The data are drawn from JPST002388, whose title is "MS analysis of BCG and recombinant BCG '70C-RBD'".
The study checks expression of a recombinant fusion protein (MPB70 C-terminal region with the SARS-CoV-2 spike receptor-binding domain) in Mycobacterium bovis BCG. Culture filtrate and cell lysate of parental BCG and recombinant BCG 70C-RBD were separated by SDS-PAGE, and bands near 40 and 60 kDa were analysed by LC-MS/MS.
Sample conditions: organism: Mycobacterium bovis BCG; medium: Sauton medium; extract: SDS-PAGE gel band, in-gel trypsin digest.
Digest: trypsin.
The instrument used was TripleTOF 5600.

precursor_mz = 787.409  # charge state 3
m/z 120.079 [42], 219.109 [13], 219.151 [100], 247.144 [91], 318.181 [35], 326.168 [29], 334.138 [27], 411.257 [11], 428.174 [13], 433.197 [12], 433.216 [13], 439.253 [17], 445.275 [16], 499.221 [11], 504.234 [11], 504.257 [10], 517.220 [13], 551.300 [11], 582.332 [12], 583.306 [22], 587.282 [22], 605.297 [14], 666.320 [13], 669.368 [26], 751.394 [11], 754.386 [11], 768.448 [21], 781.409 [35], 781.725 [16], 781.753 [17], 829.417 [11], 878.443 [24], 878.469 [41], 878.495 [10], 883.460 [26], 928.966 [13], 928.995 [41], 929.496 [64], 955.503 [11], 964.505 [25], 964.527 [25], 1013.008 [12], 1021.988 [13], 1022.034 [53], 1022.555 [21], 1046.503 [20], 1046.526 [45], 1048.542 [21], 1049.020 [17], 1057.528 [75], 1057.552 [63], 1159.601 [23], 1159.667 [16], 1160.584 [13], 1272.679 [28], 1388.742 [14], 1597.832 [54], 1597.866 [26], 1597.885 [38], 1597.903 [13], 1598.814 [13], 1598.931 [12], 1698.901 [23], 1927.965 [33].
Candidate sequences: {"VFADATGTPLDLLYDVSHNLAK": "very high, 99%"}
Share of listed intensity explained: 69%; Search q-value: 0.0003; Measured neutral mass: 2359.205 Da
Fragment annotation: 120.079 -> immonium F | 219.109 -> int(FA) | 219.151 -> a2+ | 247.144 -> b2+ | 318.181 -> b3+ | 326.168 -> int(PLD) | 334.138 -> int(FAD) | 433.216 -> b4+ | 439.253 -> int(PLDL) | 445.275 -> y4+ | 504.234 -> b5+ | 582.332 -> y5+ | 587.282 -> b6-H2O+ | 605.297 -> b6+ | 669.368 -> y6+ | 751.394 -> y7-NH3+ | 754.386 -> y21+++ | 768.448 -> y7+ | 781.409 -> prec-H2O+++ | 781.725 -> prec-NH3+++ | 781.753 -> prec-H2O+++ isotope | 878.469 -> y16++ | 883.460 -> y8+ | 928.995 -> y17++ | 929.496 -> y17++ isotope | 955.503 -> b10-H2O+ | 964.505 -> y18++ | 1013.008 -> y19-H2O++ | 1022.034 -> y19++ | 1046.526 -> y9+ | 1048.542 -> y20-H2O++ | 1049.020 -> y20-NH3++ | 1057.552 -> y20++ | 1159.601 -> y10+ | 1272.679 -> y11+ | 1597.866 -> y14+ | 1698.901 -> y15+ | 1927.965 -> y18+